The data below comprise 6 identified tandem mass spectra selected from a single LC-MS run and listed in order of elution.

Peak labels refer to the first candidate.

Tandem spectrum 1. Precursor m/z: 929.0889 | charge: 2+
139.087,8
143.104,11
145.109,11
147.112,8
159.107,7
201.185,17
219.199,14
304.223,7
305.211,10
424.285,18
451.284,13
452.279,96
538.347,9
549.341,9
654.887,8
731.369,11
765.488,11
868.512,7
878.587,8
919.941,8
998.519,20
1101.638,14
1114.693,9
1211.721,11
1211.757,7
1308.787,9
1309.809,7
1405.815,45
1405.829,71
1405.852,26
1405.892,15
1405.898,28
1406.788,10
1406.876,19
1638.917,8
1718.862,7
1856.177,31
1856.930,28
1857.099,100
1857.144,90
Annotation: 452.279 is b1, 1405.852 is y10, 424.285 is a1, 765.488 is y4, 305.211 is intact tag, 1406.788 is b10, 1114.693 is y7, 549.341 is b2, 538.347 is y2, 1308.787 is y9, 1211.757 is y8
Interpretation: (+304.21)-FPPPHVIQVSK(+304.21) (confident, 99%)

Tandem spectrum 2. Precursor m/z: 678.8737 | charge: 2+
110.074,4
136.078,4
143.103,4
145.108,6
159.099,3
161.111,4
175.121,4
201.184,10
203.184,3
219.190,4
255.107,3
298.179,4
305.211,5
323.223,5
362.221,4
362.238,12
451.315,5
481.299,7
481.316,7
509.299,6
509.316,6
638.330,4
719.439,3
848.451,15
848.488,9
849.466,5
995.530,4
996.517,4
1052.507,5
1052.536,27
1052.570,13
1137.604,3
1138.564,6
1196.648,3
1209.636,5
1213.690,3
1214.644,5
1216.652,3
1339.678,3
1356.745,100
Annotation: 848.451 is y7, 362.238 is b1, 481.299 is a2, 509.299 is b2, 305.211 is intact tag, 136.078 is immonium Y, 638.330 is y5, 175.121 is y1, 995.530 is y8, 719.439 is b4
Interpretation: (+304.21)-GFPISVYNR (confident, 98%)

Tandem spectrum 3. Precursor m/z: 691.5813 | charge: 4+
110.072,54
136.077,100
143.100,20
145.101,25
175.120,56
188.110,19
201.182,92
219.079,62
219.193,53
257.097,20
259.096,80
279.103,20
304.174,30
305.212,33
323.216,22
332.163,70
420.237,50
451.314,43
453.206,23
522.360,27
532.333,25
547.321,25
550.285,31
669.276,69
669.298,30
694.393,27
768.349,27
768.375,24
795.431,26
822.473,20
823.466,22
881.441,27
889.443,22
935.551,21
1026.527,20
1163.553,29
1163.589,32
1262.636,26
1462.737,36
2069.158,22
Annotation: 136.077 is immonium Y, 669.276 is y5, 175.120 is y1, 110.072 is immonium H, 420.237 is b1, 1462.737 is b10, 305.212 is intact tag, 1163.589 is b7, 1163.553 is y20-H2O++, 881.441 is b13++, 768.349 is y6, 1262.636 is b8, 453.206 is y3, 1026.527 is b6
Interpretation: (+304.21)-DLQNNHHVAEIADYAVSEYDR (confident, 99%)

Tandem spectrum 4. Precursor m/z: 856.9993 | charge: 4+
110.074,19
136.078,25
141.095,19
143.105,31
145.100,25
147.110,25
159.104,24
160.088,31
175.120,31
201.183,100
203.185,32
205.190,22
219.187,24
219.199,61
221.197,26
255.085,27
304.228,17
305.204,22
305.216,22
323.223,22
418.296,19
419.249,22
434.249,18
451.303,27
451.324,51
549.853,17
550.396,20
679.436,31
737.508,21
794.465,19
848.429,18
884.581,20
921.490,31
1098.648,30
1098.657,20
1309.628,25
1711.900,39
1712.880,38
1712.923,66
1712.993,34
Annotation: 451.324 is y1, 679.436 is y3, 305.216 is intact tag, 737.508 is b1, 1098.657 is b4, 884.581 is b2, 550.396 is y2, 794.465 is y4, 549.853 is b4++
Interpretation: (+304.21)-K(+304.21)FVDISK(+304.21)EDLELGDEDEVK(+304.21) (probable, 90%)

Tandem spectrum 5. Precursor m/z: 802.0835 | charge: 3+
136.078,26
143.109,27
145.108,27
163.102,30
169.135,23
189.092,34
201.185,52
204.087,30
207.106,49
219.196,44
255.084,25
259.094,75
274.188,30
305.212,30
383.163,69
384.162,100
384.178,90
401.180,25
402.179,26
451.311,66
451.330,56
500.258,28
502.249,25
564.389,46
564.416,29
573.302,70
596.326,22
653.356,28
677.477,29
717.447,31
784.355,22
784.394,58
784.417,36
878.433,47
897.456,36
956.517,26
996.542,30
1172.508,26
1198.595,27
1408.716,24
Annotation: 573.302 is y5, 784.394 is b5, 274.188 is y2, 996.542 is b7, 305.212 is intact tag, 653.356 is b4, 136.078 is immonium Y, 596.326 is b3
Interpretation: (+304.21)-GSFGMIVPVFYDVDPSDVR (probable, 90%)

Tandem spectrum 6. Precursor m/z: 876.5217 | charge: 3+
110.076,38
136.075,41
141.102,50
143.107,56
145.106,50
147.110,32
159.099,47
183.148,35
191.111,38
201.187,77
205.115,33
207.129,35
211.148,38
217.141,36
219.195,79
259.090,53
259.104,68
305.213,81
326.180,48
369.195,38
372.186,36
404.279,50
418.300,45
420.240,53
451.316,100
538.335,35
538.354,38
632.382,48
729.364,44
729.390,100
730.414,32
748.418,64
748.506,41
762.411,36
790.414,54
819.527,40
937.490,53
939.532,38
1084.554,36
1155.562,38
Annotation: 729.390 is b3, 451.316 is y1, 305.213 is intact tag, 136.075 is immonium Y, 819.527 is y5, 538.354 is y2, 939.532 is b5
Interpretation: (+304.21)-FYNPITDVENLVVAPISK(+304.21) (probable, 90%)

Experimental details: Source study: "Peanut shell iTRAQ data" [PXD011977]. Source organism: Arachis hypogaea. The sample: run type: fraction series; material: shell; extract: high-pH reversed-phase peptide fraction; itraq channels: mixed treatment conditions. The digest was prepared with trypsin. Note that the instrument was TripleTOF 5600.